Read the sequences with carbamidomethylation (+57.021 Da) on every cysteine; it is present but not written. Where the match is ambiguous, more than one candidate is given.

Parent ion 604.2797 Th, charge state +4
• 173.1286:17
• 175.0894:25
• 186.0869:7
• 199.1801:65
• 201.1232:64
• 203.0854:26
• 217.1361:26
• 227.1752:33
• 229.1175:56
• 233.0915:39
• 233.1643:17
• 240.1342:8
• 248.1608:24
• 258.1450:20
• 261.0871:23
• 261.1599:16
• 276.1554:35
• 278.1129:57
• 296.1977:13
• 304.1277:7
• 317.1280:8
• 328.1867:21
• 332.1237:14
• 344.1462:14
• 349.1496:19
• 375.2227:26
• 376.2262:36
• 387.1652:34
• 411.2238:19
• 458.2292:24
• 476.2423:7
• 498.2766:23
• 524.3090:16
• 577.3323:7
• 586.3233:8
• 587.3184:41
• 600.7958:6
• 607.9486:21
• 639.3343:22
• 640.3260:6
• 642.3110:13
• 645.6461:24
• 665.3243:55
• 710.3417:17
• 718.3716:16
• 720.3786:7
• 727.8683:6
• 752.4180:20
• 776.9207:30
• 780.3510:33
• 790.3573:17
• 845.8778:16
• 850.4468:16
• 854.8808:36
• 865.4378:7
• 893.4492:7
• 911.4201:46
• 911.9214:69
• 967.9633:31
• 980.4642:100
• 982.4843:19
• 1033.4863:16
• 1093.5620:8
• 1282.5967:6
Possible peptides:
#1 YNAMILECHGDDDKIDIYTK [0.99]
Modified residues: only the fixed ones
Error: -1.4 ppm
From protein: DNA damage-binding protein 1 (NEZAVI_LOCUS2985, A0A9P0H362)
Position in protein: 84-103
Taxon: Nezara viridula
Order not shown by the fragments: Y1-N2, H9-D12, D13-K14, T19-K20
Annotation: [(248.16, "y2+"), (261.09, "b2-NH3+"), (278.11, "b2+"), (317.13, "int NAM"), (332.12, "b3-NH3+"), (349.15, "b3+"), (411.22, "y3+"), (498.28, "y8++"), (524.31, "y4+"), (607.95, "y15+++"), (639.33, "y5+"), (645.65, "y16+++"), (710.34, "y12++"), (752.42, "y6+"), (790.36, "y13++"), (845.88, "y14-H2O++"), (854.88, "y14++"), (911.42, "y15++"), (911.92, "y15++ 13C"), (967.96, "y16++"), (1033.49, "y17++")]

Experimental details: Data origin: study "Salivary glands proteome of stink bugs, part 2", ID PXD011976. Sample: Nezara viridula. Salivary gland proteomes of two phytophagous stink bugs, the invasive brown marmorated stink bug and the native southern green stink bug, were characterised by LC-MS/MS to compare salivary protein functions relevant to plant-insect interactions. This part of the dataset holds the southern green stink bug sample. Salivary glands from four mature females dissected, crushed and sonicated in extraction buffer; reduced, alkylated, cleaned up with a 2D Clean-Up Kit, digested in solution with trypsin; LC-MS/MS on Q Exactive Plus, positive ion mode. Recorded for this sample: material: salivary glands; sex and stage: mature female; extract: soluble protein extract, trypsin digest. The protein sample was treated with trypsin for digestion. Instrument | Q Exactive Plus.